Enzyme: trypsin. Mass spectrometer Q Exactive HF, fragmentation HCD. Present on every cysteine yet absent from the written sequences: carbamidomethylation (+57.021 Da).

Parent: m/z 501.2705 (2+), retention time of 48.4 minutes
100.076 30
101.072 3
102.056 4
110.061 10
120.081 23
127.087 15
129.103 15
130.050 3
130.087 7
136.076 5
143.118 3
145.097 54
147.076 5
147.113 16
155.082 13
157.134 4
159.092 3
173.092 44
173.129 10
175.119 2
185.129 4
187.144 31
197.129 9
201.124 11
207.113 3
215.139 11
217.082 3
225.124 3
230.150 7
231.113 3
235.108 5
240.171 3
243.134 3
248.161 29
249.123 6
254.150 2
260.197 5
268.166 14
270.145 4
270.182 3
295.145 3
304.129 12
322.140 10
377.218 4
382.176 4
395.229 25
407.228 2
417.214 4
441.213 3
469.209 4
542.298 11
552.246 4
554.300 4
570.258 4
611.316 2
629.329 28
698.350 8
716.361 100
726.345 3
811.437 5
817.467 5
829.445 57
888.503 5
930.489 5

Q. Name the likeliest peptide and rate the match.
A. ATLSSFFTK (99%)

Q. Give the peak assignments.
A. 120.08 (imm F), 129.10 (y1-18), 130.09 (y1-17), 145.10 (a2), 147.11 (y1), 155.08 (b2-18), 173.09 (b2), 173.13 (int(LS-28)), 187.14 (int(TL-28)), 197.13 (int(TL-18)), 201.12 (int(LS)), 207.11 (int(SF-28)), 215.14 (int(TL)), 230.15 (y2-18), 231.11 (int(FT-18)), 235.11 (int(SF)), 248.16 (y2), 249.12 (int(FT)), 268.17 (b3-18), 295.15 (int(FF)), 304.13 (int(SSF-18)), 322.14 (int(SSF)), 377.22 (y3-18), 382.18 (int(SFF)), 395.23 (y3), 469.21 (int(SSFF)), 542.30 (y4), 611.32 (y5-18), 629.33 (y5), 698.35 (y6-18), 716.36 (y6), 811.44 (y7-18), 829.45 (y7), 930.49 (y8)

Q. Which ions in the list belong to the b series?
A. b2.

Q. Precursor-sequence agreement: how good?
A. Theoretical m/z 501.2687; mass error +3.5 ppm.

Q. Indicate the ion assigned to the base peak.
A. m/z 716.361, ion y6, the last 6 residues (SSFFTK), charge 1+.

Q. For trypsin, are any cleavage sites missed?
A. No missed sites.